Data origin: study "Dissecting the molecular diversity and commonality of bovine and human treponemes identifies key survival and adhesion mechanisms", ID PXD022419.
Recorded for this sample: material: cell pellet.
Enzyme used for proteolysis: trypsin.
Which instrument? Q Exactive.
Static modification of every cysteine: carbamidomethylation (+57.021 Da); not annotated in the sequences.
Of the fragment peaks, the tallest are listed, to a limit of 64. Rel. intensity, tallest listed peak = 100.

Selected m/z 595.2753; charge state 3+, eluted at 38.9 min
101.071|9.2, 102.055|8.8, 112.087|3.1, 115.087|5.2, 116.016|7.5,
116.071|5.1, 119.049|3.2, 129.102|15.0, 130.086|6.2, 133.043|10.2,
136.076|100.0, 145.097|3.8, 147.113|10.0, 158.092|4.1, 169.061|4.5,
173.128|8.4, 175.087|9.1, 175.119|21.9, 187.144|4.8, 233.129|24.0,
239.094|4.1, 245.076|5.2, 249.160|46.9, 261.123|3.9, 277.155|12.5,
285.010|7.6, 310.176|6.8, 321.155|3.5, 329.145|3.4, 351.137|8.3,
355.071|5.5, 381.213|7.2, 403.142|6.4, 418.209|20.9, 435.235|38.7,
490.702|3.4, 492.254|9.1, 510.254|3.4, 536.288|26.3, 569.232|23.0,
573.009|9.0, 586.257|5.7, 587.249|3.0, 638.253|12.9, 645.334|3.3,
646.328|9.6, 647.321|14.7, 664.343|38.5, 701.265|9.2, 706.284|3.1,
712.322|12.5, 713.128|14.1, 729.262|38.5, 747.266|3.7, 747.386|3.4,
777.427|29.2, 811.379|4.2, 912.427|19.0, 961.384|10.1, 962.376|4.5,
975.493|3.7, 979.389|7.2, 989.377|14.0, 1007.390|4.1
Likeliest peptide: EGDERCPYLQTPYR, probability 99%
Calculated monoisotopic mass: 1782.7995 Da
Precursor mass error: +2.5 ppm
Matched intensity: 60%
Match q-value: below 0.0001
Protein: 2,3-bisphosphoglycerate-dependent phosphoglycerate mutase (gpmA, A0A0B7GTS8)
Position in protein: 125-138
Measured neutral mass: 1782.804 Da
Fragment matches:
  101.071 Imm-Q
  102.055 a(1)
  112.087 Imm-R-NH3
  133.043 Imm-C(cam)
  136.076 Imm-Y
  158.092 y(1)-NH3
  169.061 b(2)-H2O
  175.119 y(1)
  233.129 internal-PY-CO
  245.076 internal-DE
  261.123 internal-PY
  321.155 y(2)-NH3
  418.209 y(3)-NH3
  435.235 y(3)
  536.288 y(4)
  569.232 b(5)-H2O
  587.249 b(5)
  646.328 y(5)-H2O
  647.321 y(5)-NH3
  664.343 y(5)
  729.262 b(6)-H2O
  747.266 b(6)
  777.427 y(6)
  979.389 a(8)
  989.377 b(8)-H2O
  1007.390 b(8)
Probable co-eluting peptide: YLTVSDEAYK, charge 2, m/z 594.79; its peaks: y(1) 147.113, b(2) 277.155, y(2) 310.176, y(3) 381.213, y(4) 510.254, y(7) 811.379, y(8) 912.427